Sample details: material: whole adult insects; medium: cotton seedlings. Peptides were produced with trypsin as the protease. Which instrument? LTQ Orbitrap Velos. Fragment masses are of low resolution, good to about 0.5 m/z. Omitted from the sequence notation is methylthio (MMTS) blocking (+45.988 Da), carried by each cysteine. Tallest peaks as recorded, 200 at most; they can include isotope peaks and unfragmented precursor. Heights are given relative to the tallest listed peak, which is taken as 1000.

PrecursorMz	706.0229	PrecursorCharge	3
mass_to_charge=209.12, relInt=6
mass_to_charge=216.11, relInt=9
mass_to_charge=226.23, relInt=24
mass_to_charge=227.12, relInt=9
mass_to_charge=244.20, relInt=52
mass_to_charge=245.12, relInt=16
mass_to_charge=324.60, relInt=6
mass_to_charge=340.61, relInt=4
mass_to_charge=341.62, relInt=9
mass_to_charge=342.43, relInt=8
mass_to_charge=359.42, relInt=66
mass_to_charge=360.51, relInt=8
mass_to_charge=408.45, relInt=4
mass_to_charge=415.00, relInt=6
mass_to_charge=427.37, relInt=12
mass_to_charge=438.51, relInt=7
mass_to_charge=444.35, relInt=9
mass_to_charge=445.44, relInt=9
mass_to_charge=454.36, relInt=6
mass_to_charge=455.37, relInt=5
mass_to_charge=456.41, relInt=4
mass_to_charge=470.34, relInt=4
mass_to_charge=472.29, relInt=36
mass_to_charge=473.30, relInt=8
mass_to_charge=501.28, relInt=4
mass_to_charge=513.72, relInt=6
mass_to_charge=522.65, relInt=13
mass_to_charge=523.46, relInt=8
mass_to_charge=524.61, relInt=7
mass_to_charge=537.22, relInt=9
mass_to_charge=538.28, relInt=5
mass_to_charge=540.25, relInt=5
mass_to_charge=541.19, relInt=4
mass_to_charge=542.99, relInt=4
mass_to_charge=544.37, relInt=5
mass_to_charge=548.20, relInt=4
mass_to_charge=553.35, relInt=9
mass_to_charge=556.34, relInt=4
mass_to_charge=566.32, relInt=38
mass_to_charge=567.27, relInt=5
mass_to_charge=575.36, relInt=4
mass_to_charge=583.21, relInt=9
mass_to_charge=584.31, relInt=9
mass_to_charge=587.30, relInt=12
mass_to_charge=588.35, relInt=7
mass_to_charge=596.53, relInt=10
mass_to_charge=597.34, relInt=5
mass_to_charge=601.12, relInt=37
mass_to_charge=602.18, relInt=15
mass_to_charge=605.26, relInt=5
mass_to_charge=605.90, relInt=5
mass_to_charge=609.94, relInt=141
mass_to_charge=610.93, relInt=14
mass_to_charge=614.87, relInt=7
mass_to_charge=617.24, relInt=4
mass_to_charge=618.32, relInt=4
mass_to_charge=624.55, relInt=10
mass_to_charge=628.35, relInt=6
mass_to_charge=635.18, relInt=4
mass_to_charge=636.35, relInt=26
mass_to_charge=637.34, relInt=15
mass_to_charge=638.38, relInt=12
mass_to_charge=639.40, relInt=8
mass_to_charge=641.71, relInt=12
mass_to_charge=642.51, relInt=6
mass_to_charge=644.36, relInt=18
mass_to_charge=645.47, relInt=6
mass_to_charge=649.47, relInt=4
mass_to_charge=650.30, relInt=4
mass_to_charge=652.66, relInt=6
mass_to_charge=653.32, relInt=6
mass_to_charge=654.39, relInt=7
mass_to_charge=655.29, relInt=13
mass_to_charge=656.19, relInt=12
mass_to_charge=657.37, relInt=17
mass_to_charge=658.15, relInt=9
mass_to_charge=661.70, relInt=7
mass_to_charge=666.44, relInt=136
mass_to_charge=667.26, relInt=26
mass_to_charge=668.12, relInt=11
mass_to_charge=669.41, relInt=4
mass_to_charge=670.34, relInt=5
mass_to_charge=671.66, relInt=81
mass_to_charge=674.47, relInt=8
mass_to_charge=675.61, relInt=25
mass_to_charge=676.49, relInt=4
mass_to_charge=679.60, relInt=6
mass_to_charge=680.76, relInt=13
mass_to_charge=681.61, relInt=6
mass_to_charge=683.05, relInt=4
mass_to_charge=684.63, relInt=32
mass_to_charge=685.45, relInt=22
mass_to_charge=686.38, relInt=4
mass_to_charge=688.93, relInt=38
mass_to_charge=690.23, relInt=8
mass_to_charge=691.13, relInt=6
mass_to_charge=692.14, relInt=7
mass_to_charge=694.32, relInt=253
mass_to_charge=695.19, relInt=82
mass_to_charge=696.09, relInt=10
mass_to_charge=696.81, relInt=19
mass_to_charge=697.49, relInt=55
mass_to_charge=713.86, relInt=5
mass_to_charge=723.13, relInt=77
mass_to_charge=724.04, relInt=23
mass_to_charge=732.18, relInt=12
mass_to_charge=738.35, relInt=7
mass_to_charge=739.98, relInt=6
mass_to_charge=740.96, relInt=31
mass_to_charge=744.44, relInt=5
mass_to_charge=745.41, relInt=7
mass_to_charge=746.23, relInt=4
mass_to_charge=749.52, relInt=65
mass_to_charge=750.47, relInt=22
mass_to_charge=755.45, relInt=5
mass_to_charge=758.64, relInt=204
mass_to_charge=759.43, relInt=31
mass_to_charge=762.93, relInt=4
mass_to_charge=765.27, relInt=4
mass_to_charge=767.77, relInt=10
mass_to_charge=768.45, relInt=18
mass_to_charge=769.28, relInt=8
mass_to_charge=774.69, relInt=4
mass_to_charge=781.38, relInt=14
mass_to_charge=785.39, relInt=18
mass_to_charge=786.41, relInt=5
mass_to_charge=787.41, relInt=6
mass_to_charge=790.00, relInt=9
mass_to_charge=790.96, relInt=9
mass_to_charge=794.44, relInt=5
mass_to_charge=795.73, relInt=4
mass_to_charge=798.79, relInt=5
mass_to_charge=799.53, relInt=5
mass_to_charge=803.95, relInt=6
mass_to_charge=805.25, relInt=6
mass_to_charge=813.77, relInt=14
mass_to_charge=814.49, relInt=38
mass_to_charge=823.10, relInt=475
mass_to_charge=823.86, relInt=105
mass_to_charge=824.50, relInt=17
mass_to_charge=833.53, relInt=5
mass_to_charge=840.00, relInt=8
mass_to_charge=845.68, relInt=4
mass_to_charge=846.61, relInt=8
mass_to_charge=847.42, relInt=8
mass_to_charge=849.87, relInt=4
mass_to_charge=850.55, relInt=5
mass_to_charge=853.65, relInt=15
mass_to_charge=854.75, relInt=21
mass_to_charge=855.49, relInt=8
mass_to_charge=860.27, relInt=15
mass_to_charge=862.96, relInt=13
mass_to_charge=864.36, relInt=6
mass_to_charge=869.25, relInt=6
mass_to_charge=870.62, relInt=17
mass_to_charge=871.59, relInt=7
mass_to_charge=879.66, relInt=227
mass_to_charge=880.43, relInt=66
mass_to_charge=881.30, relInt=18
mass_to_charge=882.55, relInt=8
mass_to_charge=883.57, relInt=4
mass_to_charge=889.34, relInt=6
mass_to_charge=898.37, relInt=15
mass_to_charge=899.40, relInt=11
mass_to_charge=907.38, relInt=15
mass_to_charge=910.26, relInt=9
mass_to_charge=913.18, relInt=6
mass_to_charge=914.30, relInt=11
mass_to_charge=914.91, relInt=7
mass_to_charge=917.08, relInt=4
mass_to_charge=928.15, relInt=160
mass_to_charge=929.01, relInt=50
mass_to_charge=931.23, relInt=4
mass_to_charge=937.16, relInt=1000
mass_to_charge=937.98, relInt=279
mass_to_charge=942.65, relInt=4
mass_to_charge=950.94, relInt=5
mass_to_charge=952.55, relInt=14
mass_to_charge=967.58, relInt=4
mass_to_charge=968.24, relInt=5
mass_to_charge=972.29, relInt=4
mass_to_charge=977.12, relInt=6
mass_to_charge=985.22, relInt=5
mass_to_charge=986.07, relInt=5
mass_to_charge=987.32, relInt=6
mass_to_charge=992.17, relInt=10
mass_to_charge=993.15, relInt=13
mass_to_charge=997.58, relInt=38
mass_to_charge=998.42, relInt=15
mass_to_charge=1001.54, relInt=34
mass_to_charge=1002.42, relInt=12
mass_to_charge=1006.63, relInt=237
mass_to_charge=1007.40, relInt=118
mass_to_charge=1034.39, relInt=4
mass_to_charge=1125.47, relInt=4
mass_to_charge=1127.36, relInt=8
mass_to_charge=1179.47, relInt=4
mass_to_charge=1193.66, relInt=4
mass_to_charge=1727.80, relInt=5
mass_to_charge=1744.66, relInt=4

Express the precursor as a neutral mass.
Result 2115.047 Da; calc: (m/z − 1.00728) × 3.

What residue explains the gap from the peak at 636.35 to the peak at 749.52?
The spacing of 113.17 matches leucine or isoleucine (L/I), whose residue mass is 113.08.

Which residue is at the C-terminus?
Lysine, K.

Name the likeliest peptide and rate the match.
1. NEDIEALLSSHGTIVNFEK (0.99)

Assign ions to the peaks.
636.35: y5+
749.52: y6+
566.32: y10++
609.94: y11++
666.44: y12++
723.13: y13++
758.64: y14++
823.10: y15++
879.66: y16++
937.16: y17++
1001.54: y18++
244.20: b2+
359.42: b3+
472.29: b4+
684.63: b13++
740.96: b14++
928.15: y17-H2O++
226.23: b2-H2O+
675.61: b13-H2O++
360.51: b3+ 13C
473.30: b4+ 13C
750.47: y6+ 13C

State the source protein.
RRM domain-containing protein (BEMITA_LOCUS613, A0A9P0C4Z7), residues 97 to 115; number of other genes with the same peptide: 1.

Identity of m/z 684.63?
You are looking at b13++ at m/z 684.63, which corresponds to the first 13 residues (NEDIEALLSSHGT), charge 2+.

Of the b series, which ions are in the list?
b2, b3, b4, b13 and b14.